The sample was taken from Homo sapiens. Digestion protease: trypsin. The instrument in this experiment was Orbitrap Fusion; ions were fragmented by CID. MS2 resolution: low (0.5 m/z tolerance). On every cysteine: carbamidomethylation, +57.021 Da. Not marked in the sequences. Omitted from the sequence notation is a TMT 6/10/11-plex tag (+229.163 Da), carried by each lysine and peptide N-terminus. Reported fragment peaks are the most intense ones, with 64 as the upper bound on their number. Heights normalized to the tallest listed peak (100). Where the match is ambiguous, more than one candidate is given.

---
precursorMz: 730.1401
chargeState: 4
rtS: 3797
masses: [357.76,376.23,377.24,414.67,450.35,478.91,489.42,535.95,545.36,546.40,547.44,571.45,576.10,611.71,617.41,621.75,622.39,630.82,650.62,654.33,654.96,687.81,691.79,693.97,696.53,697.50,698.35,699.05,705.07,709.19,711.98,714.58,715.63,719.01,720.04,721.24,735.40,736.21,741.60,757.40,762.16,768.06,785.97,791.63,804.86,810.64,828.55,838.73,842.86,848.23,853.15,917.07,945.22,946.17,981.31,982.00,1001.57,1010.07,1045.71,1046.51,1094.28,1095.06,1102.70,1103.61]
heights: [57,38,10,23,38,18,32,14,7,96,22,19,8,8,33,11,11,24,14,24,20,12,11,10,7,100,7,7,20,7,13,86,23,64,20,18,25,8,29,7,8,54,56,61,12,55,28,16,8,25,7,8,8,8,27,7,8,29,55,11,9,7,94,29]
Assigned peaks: {"376.23": "y1", "489.42": "y2", "546.40": "y3", "617.41": "y4", "714.58": "y5", "357.76": "y5²⁺", "741.60": "y14²⁺", "838.73": "y16²⁺", "982.00": "y20²⁺", "1010.07": "y21²⁺", "757.40": "b6", "450.35": "b8²⁺", "478.91": "b9²⁺", "535.95": "b11²⁺", "571.45": "b12²⁺", "650.62": "b14²⁺", "719.01": "b15²⁺", "853.15": "b19²⁺", "917.07": "b20²⁺", "1102.70": "b24²⁺", "791.63": "b26³⁺", "696.53": "y5-H2O", "828.55": "y6 or b7", "1045.71": "y22²⁺ or b23²⁺", "377.24": "y1+i", "547.44": "y3+i", "715.63": "y5+i"}
Rank 1: RASAAAAAGGGATGHPGGGQGAENPAGLK
Reliability: 99%
Could also be: none close
Modifications: only the fixed ones | Elemental formula: C116[13C]8H203N39[15N]2O40 | Calculated monoisotopic mass: 2916.5320 Da | Error: -0.2 ppm | Matched intensity: 56% | Cleavages seen: 15 of 28 | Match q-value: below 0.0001 | Organism: Homo sapiens | Order taken from the database: R1-A6, P16-G19, G21-N24